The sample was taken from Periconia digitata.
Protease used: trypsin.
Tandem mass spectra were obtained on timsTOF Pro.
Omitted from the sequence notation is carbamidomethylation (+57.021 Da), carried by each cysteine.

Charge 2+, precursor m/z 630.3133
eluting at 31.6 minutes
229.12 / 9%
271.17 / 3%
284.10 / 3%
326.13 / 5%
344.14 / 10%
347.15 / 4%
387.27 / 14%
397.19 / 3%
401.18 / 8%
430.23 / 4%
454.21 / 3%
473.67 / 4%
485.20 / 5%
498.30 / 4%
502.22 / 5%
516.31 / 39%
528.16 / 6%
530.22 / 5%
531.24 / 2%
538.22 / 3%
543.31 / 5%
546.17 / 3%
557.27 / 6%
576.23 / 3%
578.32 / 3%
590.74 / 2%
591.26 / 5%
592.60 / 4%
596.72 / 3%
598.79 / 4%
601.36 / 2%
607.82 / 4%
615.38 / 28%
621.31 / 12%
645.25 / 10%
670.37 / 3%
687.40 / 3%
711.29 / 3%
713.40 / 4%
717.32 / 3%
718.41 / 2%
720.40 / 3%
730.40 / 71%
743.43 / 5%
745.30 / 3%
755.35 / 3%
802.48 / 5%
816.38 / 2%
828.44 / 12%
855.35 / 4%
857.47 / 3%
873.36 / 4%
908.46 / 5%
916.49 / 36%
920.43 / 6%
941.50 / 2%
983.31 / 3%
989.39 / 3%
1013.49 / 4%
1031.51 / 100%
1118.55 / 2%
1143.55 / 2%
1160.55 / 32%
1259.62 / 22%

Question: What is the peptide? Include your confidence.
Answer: VEDWDVEVLR
P(correct): 0.99

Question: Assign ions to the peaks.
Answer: 229.12 b2, 271.17 y2-NH3, 326.13 b3-H2O, 344.14 b3, 387.27 y3, 401.18 internal-WDV, 498.30 y4-H2O, 502.22 a4, 516.31 y4, 530.22 b4, 615.38 y5, 621.31 precursor-H2O 2+, 645.25 b5, 730.40 y6, 855.35 b7-H2O, 873.36 b7, 916.49 y7, 1013.49 y8-H2O, 1031.51 y8, 1160.55 y9, 1259.62 precursor

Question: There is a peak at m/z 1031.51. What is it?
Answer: That's y8 at m/z 1031.51, in other words the last 8 residues (DWDVEVLR), charge 1+.

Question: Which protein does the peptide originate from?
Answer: Enoyl reductase (ER) domain-containing protein (PDIGIT_LOCUS12543, A0A9W4UNU6), residues 245 to 254.